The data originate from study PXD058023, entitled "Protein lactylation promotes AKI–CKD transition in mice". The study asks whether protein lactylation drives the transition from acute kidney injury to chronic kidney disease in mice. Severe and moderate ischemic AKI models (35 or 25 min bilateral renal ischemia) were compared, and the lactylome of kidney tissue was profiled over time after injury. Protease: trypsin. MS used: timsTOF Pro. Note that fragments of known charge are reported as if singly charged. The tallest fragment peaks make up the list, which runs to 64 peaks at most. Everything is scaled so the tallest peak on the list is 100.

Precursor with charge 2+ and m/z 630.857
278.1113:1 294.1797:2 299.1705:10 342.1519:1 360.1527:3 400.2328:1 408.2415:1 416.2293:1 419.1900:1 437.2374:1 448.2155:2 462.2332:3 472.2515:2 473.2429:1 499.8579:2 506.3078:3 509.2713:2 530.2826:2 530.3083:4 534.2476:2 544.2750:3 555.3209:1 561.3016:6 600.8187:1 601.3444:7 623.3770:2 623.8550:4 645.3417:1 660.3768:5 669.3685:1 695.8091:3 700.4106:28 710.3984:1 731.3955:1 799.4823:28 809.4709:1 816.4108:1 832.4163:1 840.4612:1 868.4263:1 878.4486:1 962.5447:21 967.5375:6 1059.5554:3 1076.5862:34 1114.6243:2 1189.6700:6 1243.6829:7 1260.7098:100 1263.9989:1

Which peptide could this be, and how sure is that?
{"AINYVVAHVFK": "firm"}

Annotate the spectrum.
mz,ion
294.1797,y2
530.3083,y4
601.3444,y5
700.4106,y6
799.4823,y7
962.5447,y8
1076.5862,y9
1189.6700,y10
299.1705,b3
462.2332,b4
561.3016,b5
660.3768,b6
967.5375,b9
1059.5554,y9-NH3
530.2826,y9-NH3^2+
544.2750,b5-NH3
1260.7098,prec
278.1113,internal-NY

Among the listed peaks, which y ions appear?
y2, y4, y5, y6, y7, y8, y9 and y10.

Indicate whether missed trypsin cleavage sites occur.
Zero.